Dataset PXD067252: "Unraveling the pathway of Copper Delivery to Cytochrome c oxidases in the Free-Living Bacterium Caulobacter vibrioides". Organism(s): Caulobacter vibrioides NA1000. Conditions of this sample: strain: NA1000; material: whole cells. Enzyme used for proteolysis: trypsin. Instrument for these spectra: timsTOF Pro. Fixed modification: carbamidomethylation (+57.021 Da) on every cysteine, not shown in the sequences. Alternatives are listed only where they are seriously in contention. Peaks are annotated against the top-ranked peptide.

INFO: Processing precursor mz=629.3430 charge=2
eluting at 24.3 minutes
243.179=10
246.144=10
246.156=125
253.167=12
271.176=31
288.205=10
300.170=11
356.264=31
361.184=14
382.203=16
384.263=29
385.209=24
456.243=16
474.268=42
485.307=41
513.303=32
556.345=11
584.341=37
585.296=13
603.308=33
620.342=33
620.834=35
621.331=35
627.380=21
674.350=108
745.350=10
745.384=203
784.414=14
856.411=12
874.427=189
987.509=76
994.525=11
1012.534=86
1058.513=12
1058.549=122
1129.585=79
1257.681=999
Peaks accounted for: 1257.68 [prec] | 745.38 [y7] | 874.43 [y8] | 246.16 [y2] | 1058.55 [y10] | 674.35 [y6] | 1012.53 [b10] | 1129.59 [y11] | 987.51 [y9] | 474.27 [y4] | 485.31 [a5] | 584.34 [b6] | 621.33 [prec-NH3++ isotope] | 620.83 [prec-NH3++] | 603.31 [y5] | 620.34 [prec-H2O++] | 513.30 [b5] | 356.26 [a4] | 271.18 [b3] | 384.26 [b4] | 385.21 [AALE internal] | 784.41 [b8] | 361.18 [y3] | 585.30 [y5-H2O] | 253.17 [b3-H2O] | 856.41 [y8-H2O] | 556.35 [a6] | 994.53 [b10-H2O] | 243.18 [a3]
Rank 1: KAALEAAELDAR
Match confidence: high, 99%
PTMs: none; Calculated mass: 1256.6725 Da; Explained intensity: 96%; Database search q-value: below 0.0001; Protein's organism: Caulobacter vibrioides; Stretches of unproven order: A11-R12